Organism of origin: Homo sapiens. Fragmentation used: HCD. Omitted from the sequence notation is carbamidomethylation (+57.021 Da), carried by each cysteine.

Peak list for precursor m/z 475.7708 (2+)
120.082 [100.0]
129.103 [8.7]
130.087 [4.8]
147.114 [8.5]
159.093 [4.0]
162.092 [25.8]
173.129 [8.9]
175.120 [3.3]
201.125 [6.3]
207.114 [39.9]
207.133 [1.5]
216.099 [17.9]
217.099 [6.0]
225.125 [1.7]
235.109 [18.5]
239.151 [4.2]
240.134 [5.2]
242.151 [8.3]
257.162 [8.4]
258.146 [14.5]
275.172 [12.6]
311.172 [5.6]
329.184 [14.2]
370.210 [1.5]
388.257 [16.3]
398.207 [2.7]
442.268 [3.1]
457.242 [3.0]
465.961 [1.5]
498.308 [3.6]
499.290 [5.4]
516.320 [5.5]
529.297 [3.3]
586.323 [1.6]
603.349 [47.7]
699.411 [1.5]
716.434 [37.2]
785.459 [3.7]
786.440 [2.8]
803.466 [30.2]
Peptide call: FSISQLQK
Confidence: 0.99
Molecular formula: C43H71N11O13
Calculated mass: 949.5233 Da
Precursor error: +4.0 ppm
Matched intensity: 89%
Backbone bonds with an ion: 7 of 7
Protein: Cytochrome P450 7B1 (CYP7B1, O75881)
Species: Homo sapiens
Measured neutral mass: 949.527 Da
Order not shown by the fragments: none
Peak labels:
120.082 [100.0] (immonium F)
129.103 [8.7] (y1-H2O)
130.087 [4.8] (y1-NH3)
147.114 [8.5] (y1)
159.093 [4.0] (n/a)
162.092 [25.8] (n/a)
173.129 [8.9] (int. SI-CO)
175.120 [3.3] (n/a)
201.125 [6.3] (int. SI)
207.114 [39.9] (a2)
207.133 [1.5] (n/a)
216.099 [17.9] (int. SQ)
217.099 [6.0] (b2-H2O)
225.125 [1.7] (n/a)
235.109 [18.5] (b2)
239.151 [4.2] (n/a)
240.134 [5.2] (n/a)
242.151 [8.3] (int. QL)
257.162 [8.4] (y2-H2O)
258.146 [14.5] (y2-NH3)
275.172 [12.6] (y2)
311.172 [5.6] (int. ISQ-H2O)
329.184 [14.2] (int. ISQ)
370.210 [1.5] (int. QLQ)
388.257 [16.3] (y3)
398.207 [2.7] (n/a)
442.268 [3.1] (int. ISQL)
457.242 [3.0] (int. SQLQ)
465.961 [1.5] (n/a)
498.308 [3.6] (y4-H2O)
499.290 [5.4] (y4-NH3)
516.320 [5.5] (y4)
529.297 [3.3] (n/a)
586.323 [1.6] (y5-NH3)
603.349 [47.7] (y5)
699.411 [1.5] (y6-NH3)
716.434 [37.2] (y6)
785.459 [3.7] (y7-H2O)
786.440 [2.8] (y7-NH3)
803.466 [30.2] (y7)